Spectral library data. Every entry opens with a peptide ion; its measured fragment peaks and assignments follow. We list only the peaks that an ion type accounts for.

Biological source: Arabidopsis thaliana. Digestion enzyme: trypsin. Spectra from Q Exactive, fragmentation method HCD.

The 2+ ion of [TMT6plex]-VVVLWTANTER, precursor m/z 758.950
112.089 ... 7 Imm-R-NH3
158.095 ... 6 y1-NH3
159.095 ... 12 Imm-W
175.122 ... 45 y1
216.102 ... 7 internal NT
230.174 ... 100 intact tag
272.180 ... 5 internal LW-CO
286.158 ... 4 y2-H2O
287.141 ... 5 y2-NH3
300.176 ... 3 internal LW
301.248 ... 38 a1
304.167 ... 3 y2
329.244 ... 64 b1
400.322 ... 5 a2
428.313 ... 42 b2
499.388 ... 3 a3
502.233 ... 6 y4-NH3
527.385 ... 40 b3
590.308 ... 5 y5
640.470 ... 44 b4
691.350 ... 11 y6
749.945 ... 7 precursor-H2O^2
798.554 ... 5 a5
826.550 ... 12 b5
877.438 ... 15 y7
927.610 ... 7 b6
980.630 ... 6 b7-H2O
990.522 ... 24 y8
1089.584 ... 26 y9
1188.654 ... 38 y10
Certainty: near certain

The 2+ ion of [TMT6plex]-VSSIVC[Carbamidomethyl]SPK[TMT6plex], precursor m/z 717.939
230.174 ... 100 intact tag
301.249 ... 21 a1
329.244 ... 22 b1
376.283 ... 25 y1
416.278 ... 10 b2
473.337 ... 45 y2
475.318 ... 6 a3
485.299 ... 3 b3-H2O
503.312 ... 21 b3
560.372 ... 18 y3
598.387 ... 5 b4-H2O
616.399 ... 25 b4
715.469 ... 20 b5
720.406 ... 23 y4
819.470 ... 17 y5
847.511 ... 6 a6
875.504 ... 16 b6
932.551 ... 5 y6
934.538 ... 3 a7
962.533 ... 16 b7
1019.593 ... 4 y7
1106.629 ... 19 y8
Certainty: near certain

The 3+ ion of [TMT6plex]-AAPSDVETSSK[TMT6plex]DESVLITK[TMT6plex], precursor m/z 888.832
230.169 ... 100 intact tag
273.212 ... 15 a1
301.205 ... 46 b1
344.249 ... 20 a2
372.242 ... 60 b2
376.273 ... 28 y1
477.321 ... 38 y2
590.406 ... 21 y3
671.353 ... 42 b5
703.488 ... 25 y4
770.415 ... 7 b6
823.931 ... 28 b12^2
882.830 ... 13 precursor-H2O^3
899.462 ... 10 b7
931.967 ... 17 b14^2
948.033 ... 10 y13^2
981.505 ... 19 b15^2
997.570 ... 23 y14^2
1018.630 ... 17 y7
1038.048 ... 24 b16^2
1094.593 ... 12 b17^2
1133.649 ... 10 y8
1147.129 ... 39 y17^2
1182.646 ... 15 y18^2
Certainty: near certain

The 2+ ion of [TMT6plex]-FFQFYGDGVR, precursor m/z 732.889
112.088 ... 9 Imm-R-NH3
120.081 ... 31 Imm-F
136.076 ... 37 Imm-Y
158.093 ... 13 y1-NH3
175.120 ... 42 y1
230.171 ... 100 intact tag
257.164 ... 4 y2-NH3
274.189 ... 7 y2
314.184 ... 5 y3-NH3
331.211 ... 71 y3
349.244 ... 15 a1
377.238 ... 23 b1
524.311 ... 7 b2
652.367 ... 21 b3
771.450 ... 4 a4
799.441 ... 11 b4
813.401 ... 6 y7
814.403 ... 6 y7 13C
941.458 ... 4 y8
942.460 ... 5 y8 13C
1134.561 ... 8 b7
Certainty: near certain